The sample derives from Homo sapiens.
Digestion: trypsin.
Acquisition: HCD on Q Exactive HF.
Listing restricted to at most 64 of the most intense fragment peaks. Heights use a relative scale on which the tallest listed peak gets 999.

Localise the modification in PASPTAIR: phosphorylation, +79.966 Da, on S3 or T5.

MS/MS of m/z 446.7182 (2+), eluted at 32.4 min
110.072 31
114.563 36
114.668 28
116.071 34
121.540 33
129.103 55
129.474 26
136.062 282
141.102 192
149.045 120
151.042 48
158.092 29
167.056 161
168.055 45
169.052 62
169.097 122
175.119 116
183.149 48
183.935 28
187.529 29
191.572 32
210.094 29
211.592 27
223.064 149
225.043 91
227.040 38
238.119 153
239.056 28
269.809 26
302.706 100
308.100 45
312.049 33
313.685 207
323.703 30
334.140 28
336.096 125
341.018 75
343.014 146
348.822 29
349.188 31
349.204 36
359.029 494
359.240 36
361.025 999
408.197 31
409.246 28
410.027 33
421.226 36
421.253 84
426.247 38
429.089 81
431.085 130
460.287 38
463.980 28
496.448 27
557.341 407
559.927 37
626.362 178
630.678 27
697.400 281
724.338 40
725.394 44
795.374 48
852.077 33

b3 at 336.096, y4 at 460.287 and y5 at 557.341 will fit S3 but will not fit T5. Site: S3. Peptide: PAS[Phospho]PTAIR.

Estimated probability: 99%
Assignments:
175.119: y1
359.240: y3
460.287: y4
557.341: y5
724.338: y6
795.374: y7
169.097: b2
336.096: b3
158.092: y1-NH3
626.362: y6-H3PO4
313.685: y6-H3PO4++
697.400: y7-H3PO4
349.204: y7-H3PO4++
238.119: b3-H3PO4
141.102: a2
308.100: a3